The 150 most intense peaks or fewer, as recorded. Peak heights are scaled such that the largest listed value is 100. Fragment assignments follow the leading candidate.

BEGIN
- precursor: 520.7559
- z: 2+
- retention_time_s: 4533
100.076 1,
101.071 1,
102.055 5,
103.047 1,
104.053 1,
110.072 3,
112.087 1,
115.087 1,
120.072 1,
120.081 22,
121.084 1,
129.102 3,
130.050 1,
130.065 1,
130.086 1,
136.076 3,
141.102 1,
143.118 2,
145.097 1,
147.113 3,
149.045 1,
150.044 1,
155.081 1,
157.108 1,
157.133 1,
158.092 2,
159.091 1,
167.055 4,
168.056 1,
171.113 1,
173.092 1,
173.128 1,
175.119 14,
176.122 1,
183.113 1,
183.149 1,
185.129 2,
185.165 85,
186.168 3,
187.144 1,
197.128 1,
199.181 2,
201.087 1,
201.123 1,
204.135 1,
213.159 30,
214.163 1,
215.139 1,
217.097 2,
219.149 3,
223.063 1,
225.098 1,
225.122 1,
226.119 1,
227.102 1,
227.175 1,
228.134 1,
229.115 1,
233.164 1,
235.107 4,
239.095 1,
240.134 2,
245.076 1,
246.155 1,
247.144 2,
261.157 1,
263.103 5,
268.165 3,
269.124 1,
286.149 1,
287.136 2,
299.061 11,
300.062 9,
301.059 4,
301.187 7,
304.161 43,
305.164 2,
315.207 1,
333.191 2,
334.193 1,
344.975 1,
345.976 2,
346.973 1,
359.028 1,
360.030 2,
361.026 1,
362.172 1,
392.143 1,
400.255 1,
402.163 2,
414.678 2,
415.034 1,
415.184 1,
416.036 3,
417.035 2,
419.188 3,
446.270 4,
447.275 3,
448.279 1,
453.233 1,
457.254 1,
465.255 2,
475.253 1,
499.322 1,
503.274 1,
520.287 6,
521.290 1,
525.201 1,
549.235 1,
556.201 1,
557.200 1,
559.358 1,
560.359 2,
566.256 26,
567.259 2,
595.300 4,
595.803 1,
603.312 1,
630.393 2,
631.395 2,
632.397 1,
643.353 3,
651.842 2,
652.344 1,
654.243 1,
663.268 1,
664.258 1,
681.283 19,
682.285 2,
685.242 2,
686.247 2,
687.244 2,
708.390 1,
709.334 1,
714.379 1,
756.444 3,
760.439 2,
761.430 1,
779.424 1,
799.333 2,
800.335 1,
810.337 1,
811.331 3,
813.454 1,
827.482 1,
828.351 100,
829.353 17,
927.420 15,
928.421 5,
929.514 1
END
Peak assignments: 102.06 = imm. E, 112.09 = imm. R-NH3, 120.08 = imm. F, 121.08 = imm. F isotope, 157.11 = y1-H2O, 158.09 = y1-NH3, 175.12 = y1, 176.12 = y1 isotope, 185.17 = a2, 186.17 = a2 isotope, 213.16 = b2, 214.16 = b2 isotope, 219.15 = int. VF-CO, 235.11 = int. FD-CO, 245.08 = int. DE, 247.14 = int. VF, 263.10 = int. FD, 286.15 = y2-H2O, 287.14 = y2-NH3, 304.16 = y2, 305.16 = y2 isotope, 362.17 = int. VFD, 392.14 = int. FDE, 402.16 = y3-NH3, 414.68 = y6(2+), 415.18 = y6(2+) isotope, 419.19 = y3, 475.25 = b4, 549.24 = y4-NH3, 566.26 = y4, 567.26 = y4 isotope, 663.27 = y5-H2O, 664.26 = y5-NH3, 681.28 = y5, 682.29 = y5 isotope, 810.34 = y6-H2O, 811.33 = y6-NH3, 828.35 = y6, 829.35 = y6 isotope, 927.42 = y7, 928.42 = y7 isotope
Sequence: IVFDFDER
Reliability: 99%
Theoretical neutral mass: 1039.4975 Da | Precursor error: -0.2 ppm | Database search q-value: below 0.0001 | Source protein: D-lactate dehydrogenase (cytochrome) (AXG93_4295s1800, A0A176WBB8) | Protein positions: 155-162 | Organism: Marchantia polymorpha | Stretches of unproven order: none

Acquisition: The sample is from Marchantia polymorpha. Experimental condition: run type: fraction series; material: thallus with rhizoids; pooled conditions: Tak-1, Tak-2, Mpfer-1, Mpmri-1; extract: strong cation exchange fractionation; fraction: SCX fraction 8. The proteins underwent trypsin digestion. Mass spectrometer Q Exactive Plus, fragmentation HCD.